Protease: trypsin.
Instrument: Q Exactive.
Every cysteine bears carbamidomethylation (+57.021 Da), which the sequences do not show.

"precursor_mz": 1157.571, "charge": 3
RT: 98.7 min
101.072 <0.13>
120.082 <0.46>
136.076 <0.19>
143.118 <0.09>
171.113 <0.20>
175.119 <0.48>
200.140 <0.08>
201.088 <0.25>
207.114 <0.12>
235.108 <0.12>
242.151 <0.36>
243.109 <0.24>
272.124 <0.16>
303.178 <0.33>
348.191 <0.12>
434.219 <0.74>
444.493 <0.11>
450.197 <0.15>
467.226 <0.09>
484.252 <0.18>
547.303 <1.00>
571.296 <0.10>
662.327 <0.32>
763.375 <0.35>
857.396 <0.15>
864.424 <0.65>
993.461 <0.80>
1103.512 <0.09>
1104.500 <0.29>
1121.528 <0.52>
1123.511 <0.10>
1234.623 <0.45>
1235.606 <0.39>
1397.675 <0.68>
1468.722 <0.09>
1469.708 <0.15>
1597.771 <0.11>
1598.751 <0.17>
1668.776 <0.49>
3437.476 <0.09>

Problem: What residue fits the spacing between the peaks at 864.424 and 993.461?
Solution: The gap amounts to 129.037; the matching residue is glutamate (E) at residue mass 129.043.

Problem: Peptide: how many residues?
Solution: The peptide is 32 residues long.

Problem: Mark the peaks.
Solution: y4 (547.303); y8 (993.461); y3 (434.219); y11 (1397.675); y7 (864.424); y9 (1121.528); y1 (175.119); Imm-F (120.082); y10 (1234.623); internal-IQ (242.151); y6 (763.375); y2 (303.178); y5 (662.327); y9-NH3 (1104.500); internal-AE (201.088); internal-NQ (243.109); b2 (171.113); Imm-Y (136.076); b5 (484.252); internal-AEA (272.124); Imm-Q (101.072); internal-SF-CO (207.114); internal-ISF (348.191); internal-SF (235.108); y12 (1468.722); b5-NH3 (467.226); y9-H2O (1103.512); a2 (143.118)

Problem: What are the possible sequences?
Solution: GLNQASTNASNGISFIQVAEAYLQETTDIMQR (0.99)

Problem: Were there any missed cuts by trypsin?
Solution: It has none.

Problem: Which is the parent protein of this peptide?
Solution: Flagellin (HMPREF9195_00384, A0AA87NTH9, Treponema medium), residues 58 to 89.

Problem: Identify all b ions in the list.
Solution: b2 and b5.